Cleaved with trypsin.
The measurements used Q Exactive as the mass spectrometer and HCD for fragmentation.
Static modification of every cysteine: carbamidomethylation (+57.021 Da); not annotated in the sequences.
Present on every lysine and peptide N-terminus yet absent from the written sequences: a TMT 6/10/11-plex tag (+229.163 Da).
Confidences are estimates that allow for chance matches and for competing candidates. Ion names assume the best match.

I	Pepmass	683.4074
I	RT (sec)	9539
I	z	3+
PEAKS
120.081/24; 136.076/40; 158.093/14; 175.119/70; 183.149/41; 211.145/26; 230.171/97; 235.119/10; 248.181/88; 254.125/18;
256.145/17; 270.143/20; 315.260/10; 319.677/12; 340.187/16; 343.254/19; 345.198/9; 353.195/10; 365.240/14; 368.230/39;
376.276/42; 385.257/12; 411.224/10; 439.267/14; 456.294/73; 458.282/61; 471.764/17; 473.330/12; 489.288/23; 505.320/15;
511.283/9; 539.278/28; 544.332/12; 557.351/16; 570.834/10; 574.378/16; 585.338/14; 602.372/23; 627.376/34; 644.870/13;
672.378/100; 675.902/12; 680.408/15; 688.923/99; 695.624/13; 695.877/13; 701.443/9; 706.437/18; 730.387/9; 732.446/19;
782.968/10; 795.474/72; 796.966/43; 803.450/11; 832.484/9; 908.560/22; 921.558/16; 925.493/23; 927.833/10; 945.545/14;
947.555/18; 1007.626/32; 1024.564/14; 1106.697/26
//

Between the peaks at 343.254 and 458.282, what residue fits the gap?
The match is aspartate (D): gap 115.028, residue mass 115.027.

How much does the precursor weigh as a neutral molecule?
2047.200 Da, i.e. (m/z − 1.00728) × 3.

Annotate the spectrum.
[(158.093, "y(1)-17"), (175.119, "y(1)"), (183.149, "internal LP-28"), (211.145, "internal LP"), (230.171, "whole tag"), (315.260, "a(1)"), (340.187, "internal PIE"), (343.254, "b(1)"), (368.230, "y(3)-17"), (385.257, "y(3)"), (411.224, "internal PIEA"), (439.267, "y(4)-17"), (456.294, "y(4)"), (458.282, "b(2)"), (471.764, "b(6)(2+)"), (557.351, "b(3)"), (570.834, "b(8)(2+)"), (585.338, "y(5)"), (627.376, "b(9)(2+)"), (672.378, "b(4)"), (675.902, "b(10)(2+)"), (680.408, "y(6)-18"), (688.923, "y(12)(2+)"), (732.446, "b(11)(2+)"), (795.474, "y(7)"), (796.966, "b(12)(2+)"), (832.484, "b(13)(2+)"), (908.560, "y(8)"), (925.493, "b(6)-17"), (1007.626, "y(9)"), (1024.564, "b(7)-17"), (1106.697, "y(10)")]

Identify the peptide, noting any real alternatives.
LDVDNRVVLPIEAPIR (prob. 99%)

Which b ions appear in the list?
b1, b2, b3, b4, b6, b8, b9, b10, b11, b12 and b13.